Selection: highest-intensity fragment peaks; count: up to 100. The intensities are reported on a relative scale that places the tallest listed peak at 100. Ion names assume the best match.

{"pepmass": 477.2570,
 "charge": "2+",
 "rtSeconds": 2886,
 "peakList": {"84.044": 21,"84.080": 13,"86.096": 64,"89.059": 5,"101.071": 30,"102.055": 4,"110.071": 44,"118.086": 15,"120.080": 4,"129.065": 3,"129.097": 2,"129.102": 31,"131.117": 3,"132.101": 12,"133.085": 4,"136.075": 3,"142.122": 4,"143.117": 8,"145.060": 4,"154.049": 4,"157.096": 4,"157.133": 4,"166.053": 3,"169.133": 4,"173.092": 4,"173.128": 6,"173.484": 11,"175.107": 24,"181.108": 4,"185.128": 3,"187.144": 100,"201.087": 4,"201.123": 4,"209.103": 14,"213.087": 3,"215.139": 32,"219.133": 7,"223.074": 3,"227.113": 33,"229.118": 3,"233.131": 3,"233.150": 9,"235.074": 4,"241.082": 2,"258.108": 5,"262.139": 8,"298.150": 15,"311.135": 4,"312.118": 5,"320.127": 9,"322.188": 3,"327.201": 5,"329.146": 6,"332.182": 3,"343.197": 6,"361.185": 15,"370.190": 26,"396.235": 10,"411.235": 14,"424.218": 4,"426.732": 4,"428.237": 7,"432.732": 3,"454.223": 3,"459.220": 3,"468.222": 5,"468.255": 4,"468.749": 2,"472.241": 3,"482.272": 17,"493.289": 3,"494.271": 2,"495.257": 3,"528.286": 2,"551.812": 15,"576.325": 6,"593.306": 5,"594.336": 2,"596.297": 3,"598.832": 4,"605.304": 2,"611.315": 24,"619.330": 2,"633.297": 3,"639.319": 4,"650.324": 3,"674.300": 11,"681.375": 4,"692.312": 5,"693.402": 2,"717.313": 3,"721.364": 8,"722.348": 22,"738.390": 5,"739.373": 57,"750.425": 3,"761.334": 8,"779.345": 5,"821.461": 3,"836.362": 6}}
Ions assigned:
| m/z | ion |
|---|---|
| 227.113 | y2 +HA |
| 298.150 | y3 +A |
| 411.235 | y4 +L |
| 482.272 | y5 +A |
| 611.315 | y6 +E |
| 739.373 | y7 +Q |
| 370.190 | y7++ |
| 426.732 | y8++ +L |
| 215.139 | b2 +TL |
| 343.197 | b3 +Q |
| 472.241 | b4 +E |
| 432.732 | b8++ |
| 209.103 | y2-H2O |
| 593.306 | y6-H2O |
| 721.364 | y7-H2O |
| 722.348 | y7-NH3 |
| 361.185 | y7-H2O++ |
| 424.218 | b8-NH3++ |
| 187.144 | a2 |
| 468.255 | parent-H2O++ |
| 157.133 | internal-AL-CO |
| 173.092 | internal-EA-CO |
| 185.128 | internal-AL |
| 201.087 | internal-EA |
| 258.108 | internal-QE |
| 311.135 | internal-QEA-H2O |
| 322.188 | internal-LAH |
| 329.146 | internal-QEA |
| 84.044 | immonium E-H2O |
| 86.096 | immonium L/I |
| 101.071 | immonium Q |
| 102.055 | immonium E |
| 110.071 | immonium H |
Matches:
1. TLQEALAHA 0.99
Modified residues: none; Elemental formula: C41H68N12O14; Monoisotopic mass: 952.4978 Da; Precursor error: +1.7 ppm; Cleavages seen: 8 of 8; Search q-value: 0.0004; Taxon: Homo sapiens; Neutral mass: 952.499 Da; Residues the ladder does not order: none

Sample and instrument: Species: Homo sapiens. Conditions of this sample: run type: fraction series; strain: SK-N-MC expressing HLA-A*02:01; material: cells; health: Ewing sarcoma; treatment: interferon gamma; dose: 100 IU/mL; time: 24 h; extract: HLA class I peptides (bb7.2 immunoprecipitation); fraction: 8. Note that the peptides were measured with no protease digestion. Instrument = Orbitrap Fusion; fragmentation = HCD.